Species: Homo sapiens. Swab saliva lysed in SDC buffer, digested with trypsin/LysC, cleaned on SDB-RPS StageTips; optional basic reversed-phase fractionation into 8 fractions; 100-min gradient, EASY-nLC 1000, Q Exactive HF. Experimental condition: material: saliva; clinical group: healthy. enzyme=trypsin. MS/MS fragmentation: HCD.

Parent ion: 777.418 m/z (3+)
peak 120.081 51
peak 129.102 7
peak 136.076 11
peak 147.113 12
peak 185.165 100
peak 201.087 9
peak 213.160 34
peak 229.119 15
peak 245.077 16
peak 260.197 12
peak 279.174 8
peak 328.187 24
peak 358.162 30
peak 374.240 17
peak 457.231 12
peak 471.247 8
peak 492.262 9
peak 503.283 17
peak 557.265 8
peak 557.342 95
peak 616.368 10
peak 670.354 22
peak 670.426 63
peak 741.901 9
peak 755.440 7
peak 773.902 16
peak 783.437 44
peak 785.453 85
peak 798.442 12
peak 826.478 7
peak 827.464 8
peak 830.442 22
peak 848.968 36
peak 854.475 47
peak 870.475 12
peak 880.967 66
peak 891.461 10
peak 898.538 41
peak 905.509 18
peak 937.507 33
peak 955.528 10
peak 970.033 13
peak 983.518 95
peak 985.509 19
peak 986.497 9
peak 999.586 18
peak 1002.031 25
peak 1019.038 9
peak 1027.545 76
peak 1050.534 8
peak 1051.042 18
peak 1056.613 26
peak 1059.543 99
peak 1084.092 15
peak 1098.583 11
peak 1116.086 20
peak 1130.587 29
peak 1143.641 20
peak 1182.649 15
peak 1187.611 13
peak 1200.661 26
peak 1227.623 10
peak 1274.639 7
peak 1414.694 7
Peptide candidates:
1. VLDELTLARADLEM(ox)QIENLK (confidence 99%)
Chemical formula: C100H172N26O35S | Bond coverage: 13 of 19 | From protein: Keratin, type I cytoskeletal 17 (KRT17, Q04695) | Species: Homo sapiens | Precursor neutral mass: 2329.232 Da
Annotated peaks: 185.165 a2+; 1059.543 y18++; 1027.545 y18-CH4SO++; 880.967 y15++; 848.968 y15-CH4SO++; 213.160 b2+; 937.507 y16++; 358.162 internal LDE; 1002.031 y17++; 328.187 b3+; 830.442 y14++; 1116.086 y19++; 1051.042 y18-H2O++ 13C; 905.509 y16-CH4SO++; 374.240 y3+; 503.283 y4+; 773.902 y13++; 1084.092 y19-CH4SO++; 970.033 y17-CH4SO++; 457.231 b4+; 798.442 y14-CH4SO++; 260.197 y2+; 147.113 y1+; 616.368 y5+; 891.461 y7+; 741.901 y13-CH4SO++; 1050.534 y18-H2O++; 827.464 y7-CH4SO+; 471.247 internal LDEL; 129.102 y1-H2O+
Likely co-fragmented peptide: AAREELLAEFGSGTLDLPALTR (3+, m/z 777.42): 557.265 b5+; 557.342 y5+; 670.354 b6+; 670.426 y6+; 783.437 b7+; 785.453 y7+; 854.475 b8+; 898.538 y8+; 983.518 b9+; 999.586 y9+; 1056.613 y10+; 1130.587 b10+; 1143.641 y11+; 1187.611 b11+; 1200.661 y12+; 1274.639 b12+